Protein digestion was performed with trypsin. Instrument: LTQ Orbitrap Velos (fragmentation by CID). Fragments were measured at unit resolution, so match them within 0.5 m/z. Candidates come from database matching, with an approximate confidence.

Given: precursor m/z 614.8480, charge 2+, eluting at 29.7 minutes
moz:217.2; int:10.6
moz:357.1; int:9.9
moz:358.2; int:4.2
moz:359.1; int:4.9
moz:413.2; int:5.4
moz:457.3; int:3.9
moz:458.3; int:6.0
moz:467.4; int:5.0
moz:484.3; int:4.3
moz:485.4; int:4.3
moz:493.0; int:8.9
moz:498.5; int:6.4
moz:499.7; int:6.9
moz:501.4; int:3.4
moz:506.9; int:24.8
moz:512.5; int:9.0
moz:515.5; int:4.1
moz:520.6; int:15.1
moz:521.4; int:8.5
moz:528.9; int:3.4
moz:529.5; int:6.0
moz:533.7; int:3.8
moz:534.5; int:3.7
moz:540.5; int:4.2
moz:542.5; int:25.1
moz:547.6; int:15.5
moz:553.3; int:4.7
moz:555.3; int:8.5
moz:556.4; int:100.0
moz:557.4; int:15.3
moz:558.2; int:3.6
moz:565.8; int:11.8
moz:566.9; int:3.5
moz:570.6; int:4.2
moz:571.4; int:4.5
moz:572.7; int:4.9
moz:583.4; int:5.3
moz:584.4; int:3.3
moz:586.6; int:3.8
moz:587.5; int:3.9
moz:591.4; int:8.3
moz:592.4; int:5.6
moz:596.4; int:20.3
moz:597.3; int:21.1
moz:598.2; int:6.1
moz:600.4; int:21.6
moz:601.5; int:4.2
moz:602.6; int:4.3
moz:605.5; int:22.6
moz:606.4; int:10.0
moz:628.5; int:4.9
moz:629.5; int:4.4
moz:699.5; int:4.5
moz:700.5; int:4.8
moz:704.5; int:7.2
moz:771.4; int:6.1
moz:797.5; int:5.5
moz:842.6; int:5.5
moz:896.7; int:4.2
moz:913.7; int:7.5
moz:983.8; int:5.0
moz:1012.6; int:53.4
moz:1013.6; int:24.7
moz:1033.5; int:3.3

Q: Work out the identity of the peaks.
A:
y2 217.2
b4 458.3
a5 501.4
b11++ 506.9
b5-NH3 512.5
y5 515.5
b5 529.5
y6-NH3 555.3
b12++ 556.4
y12++ 571.4
b6-NH3 583.4
b6 600.4
b6 isotope 601.5
y8 700.5
y9 771.4
b9 842.6
b10 913.7
b11 1012.6
y11 1013.6

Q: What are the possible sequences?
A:
#1 SKIEAAGGQAVVV (0.99)

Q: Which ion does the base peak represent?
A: m/z 556.4 is assigned as b12++, that is, the first 12 residues (SKIEAAGGQAVV), charge 2+.